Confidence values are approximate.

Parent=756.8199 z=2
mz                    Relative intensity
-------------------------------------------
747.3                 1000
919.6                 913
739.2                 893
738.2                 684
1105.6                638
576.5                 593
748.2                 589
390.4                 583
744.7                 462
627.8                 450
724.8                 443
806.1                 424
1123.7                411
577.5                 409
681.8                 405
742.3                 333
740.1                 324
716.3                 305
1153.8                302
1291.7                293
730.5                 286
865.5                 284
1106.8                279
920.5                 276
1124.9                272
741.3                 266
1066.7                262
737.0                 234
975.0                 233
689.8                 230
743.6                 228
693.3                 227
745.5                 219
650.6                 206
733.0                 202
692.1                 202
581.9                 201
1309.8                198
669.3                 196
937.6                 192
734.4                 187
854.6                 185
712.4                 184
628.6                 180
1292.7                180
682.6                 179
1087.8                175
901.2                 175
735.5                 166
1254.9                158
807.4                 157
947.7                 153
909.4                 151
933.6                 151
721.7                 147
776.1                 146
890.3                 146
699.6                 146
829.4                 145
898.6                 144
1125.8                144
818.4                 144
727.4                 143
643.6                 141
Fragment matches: 390.4: y3 +WGK | 576.5: y4 +W | 919.6: y7 +DDL | 1066.7: y8 +M[Oxidation] | 1153.8: y9 +S | 627.8: y10++ +T | 937.6: b8 | 1123.7: b9 +W | 1291.7: b10-H2O | 920.5: y7 M+1 | 1292.7: b10-H2O M+1
ID: EETSM[Oxidation]DDLWWGK [secure]
Modified residues: oxidation on M5
Formula: C66H93N15O24S
Precursor mass error: +0.9 ppm
Matched intensity: 23%
Cleavages seen: 6 of 11
Measured neutral mass: 1511.625 Da
Residues the ladder does not order: D6-L8, W10-K12

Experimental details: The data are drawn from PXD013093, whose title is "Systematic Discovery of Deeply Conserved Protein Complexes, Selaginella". Taxon: Selaginella moellendorffii. Sample details: run type: fraction series; material: green tissue; extract: native protein extract, size exclusion chromatography; fraction: SEC fraction 12. The peptides result from digestion with trypsin. Data were collected on Orbitrap Fusion Lumos. Fragment masses are of low resolution, good to about 0.5 m/z.